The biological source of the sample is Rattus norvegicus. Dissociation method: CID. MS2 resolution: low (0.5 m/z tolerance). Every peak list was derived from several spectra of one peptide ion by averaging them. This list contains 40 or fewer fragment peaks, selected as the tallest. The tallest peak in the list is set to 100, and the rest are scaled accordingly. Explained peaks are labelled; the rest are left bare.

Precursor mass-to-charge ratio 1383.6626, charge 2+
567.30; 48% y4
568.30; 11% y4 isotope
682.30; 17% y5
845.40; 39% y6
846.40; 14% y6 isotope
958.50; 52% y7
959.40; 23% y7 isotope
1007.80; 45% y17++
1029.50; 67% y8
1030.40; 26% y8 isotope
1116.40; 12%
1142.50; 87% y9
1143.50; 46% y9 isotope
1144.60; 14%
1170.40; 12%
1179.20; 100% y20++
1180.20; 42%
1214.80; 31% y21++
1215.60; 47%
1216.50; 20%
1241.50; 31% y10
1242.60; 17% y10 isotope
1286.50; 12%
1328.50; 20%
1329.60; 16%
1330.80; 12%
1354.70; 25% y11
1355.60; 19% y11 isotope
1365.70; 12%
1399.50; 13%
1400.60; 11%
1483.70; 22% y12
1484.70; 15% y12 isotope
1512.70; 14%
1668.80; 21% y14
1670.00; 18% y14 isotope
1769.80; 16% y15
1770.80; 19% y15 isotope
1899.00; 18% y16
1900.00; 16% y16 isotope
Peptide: Q[-17.0265]QVAPMDDETGKELVLALYDYQEK (firm)
PTMs: cyclisation to pyroglutamate on Q1
Calculated monoisotopic mass: 2765.3106 Da
Intensity explained: 77%
Bond coverage: 15 of 23
Protein: Spectrin alpha chain, non-erythrocytic 1 (Sptan1, P16086)
Position in protein: 958-981
Protein's organism: Rattus norvegicus